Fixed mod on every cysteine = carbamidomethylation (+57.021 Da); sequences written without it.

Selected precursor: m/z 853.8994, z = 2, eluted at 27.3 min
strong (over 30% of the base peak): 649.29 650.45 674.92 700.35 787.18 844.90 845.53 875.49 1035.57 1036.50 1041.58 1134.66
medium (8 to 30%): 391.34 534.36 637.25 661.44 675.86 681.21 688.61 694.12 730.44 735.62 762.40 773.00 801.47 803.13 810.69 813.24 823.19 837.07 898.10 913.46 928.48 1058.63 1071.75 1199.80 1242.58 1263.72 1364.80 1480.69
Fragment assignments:
534.36	y5
649.29	y6
650.45	y6 isotope
762.40	y7
844.90	precursor-H2O++
875.49	y8
928.48	b8-NH3
1035.57	y9
1036.50	y9 isotope
1041.58	b9-NH3
1058.63	b9
1134.66	y10
1242.58	b11-H2O
1263.72	y11
1364.80	y12
Candidate sequences:
1) LNDTEVCLIDSGNEK, almost certain, 99%
Modified residues: only the fixed ones | Matched intensity: 48% | Cleavages seen: 8 of 14 | Protein's organism: Eubacterium limosum | Observed mass: 1705.784 Da | Order not fixed by the main ion series: L1-D3, S11-K15

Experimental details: The sample was obtained from Eubacterium limosum. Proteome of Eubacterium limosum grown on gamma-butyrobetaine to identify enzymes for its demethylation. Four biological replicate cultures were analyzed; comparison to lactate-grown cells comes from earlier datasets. Sample details: strain: ATCC 8486; genome: CP019962.1; material: cells; treatment: gamma-butyrobetaine as growth substrate; dose: 50 mM; medium: defined anaerobic low salt medium. For digestion, trypsin was used. Data acquired on Orbitrap Fusion. Expect fragment mass errors of up to 0.5 m/z.